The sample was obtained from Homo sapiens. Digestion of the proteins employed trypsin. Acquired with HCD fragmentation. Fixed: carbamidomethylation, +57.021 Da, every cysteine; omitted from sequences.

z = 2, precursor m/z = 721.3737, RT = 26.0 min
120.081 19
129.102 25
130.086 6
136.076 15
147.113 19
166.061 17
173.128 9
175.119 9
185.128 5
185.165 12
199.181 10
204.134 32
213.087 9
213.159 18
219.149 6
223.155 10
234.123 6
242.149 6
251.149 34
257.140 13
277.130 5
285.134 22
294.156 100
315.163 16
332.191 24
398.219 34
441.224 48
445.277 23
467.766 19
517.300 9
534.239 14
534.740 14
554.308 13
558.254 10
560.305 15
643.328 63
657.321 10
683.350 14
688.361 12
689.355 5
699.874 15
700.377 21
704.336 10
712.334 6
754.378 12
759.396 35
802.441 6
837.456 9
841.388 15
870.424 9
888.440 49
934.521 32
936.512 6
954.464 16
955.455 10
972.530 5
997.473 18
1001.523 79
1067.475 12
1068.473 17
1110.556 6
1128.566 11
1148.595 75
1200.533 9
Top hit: (carb)-IHFIEAQDLQGK
Certainty: secure
Formula: C64H100N18O20
Monoisotopic mass: 1440.7361 Da
Precursor error: -2.3 ppm
Share of listed intensity explained: 63%
Bond coverage: 11 of 11
Assigned peaks: 120.081 imm F; 129.102 a1+; 130.086 y1-NH3+; 147.113 y1+; 204.134 y2+; 242.149 int LQ; 257.140 int HF-CO; 285.134 int HF; 294.156 b2+; 315.163 y3-NH3+; 332.191 y3+; 398.219 int HFI; 441.224 b3+; 445.277 y4+; 554.308 b4+; 560.305 y5+; 643.328 y11++; 683.350 b5+; 688.361 y6+; 759.396 y7+; 870.424 y8-H2O+; 888.440 y8+; 997.473 b8+; 1001.523 y9+; 1110.556 b9+; 1148.595 y10+